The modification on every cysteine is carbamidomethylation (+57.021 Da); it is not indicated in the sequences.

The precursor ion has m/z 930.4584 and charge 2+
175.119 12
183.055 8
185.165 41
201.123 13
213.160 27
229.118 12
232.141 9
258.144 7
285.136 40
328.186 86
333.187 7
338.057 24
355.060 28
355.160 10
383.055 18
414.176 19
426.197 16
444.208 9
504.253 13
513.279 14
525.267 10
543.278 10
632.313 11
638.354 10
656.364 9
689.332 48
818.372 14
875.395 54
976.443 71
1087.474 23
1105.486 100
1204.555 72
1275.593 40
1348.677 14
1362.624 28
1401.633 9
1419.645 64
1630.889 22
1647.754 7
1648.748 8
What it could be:
- LVDLGSAVETGEGGAGNTGR 99%
Elemental formula: C75H126N24O31
Share of listed intensity explained: 77%
Observed mass: 1858.902 Da
Annotated peaks: {"175.119": "y1", "185.165": "a2", "201.123": "int(DL-28)", "213.160": "b2", "229.118": "int(DL)", "232.141": "y2", "258.144": "int(LGS)", "328.186": "b3", "333.187": "y3", "504.253": "y5", "632.313": "y7", "638.354": "b7-18", "656.364": "b7", "689.332": "y8", "818.372": "y9", "875.395": "y10", "976.443": "y11", "1087.474": "y12-18", "1105.486": "y12", "1204.555": "y13", "1275.593": "y14", "1362.624": "y15", "1401.633": "y16-18", "1419.645": "y16", "1647.754": "y18", "1648.748": "y18+i"}

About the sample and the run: The study's record names Spodoptera frugiperda and Trichoplusia ni. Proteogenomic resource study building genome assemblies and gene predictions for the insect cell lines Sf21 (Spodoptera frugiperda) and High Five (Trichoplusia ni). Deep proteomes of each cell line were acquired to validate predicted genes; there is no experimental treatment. Sample details: strain: Sf21; material: cells; extract: tryptic peptides, high pH reversed-phase prefractionated; method: MaxQuant Andromeda peak list, HCD FTMS. Protease for the digest: trypsin. Fragment peaks have been charge-reduced to 1+ wherever their charge could be determined.